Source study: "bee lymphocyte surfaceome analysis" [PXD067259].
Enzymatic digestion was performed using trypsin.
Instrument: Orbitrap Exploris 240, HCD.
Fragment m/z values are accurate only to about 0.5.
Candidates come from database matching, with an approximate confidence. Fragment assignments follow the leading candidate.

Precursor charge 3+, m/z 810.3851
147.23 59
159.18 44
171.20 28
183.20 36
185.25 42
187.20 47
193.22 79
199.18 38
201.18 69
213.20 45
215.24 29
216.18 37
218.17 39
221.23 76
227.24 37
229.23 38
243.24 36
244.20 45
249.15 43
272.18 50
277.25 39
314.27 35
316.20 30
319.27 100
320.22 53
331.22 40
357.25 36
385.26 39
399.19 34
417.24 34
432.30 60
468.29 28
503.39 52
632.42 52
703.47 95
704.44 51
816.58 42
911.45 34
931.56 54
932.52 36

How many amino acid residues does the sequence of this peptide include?
Number of residues: 23.

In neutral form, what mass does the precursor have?
It is 2428.133 Da, since (m/z − 1.00728) × 3 gives that value.

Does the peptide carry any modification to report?
Modified: yes (oxidation on M5).

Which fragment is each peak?
y1 147.23, a2 193.22, y2 218.17, b2 221.23, y3 319.27, y4 432.30, y5 503.39, y6 632.42, y7 703.47, y7 M+1 704.44, y8 816.58, y9 931.56, y9 M+1 932.52

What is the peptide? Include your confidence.
GYVEM[Oxidation]TGIDAETSQDIAEAITAK
Confidence: secure, 99%

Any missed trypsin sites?
No.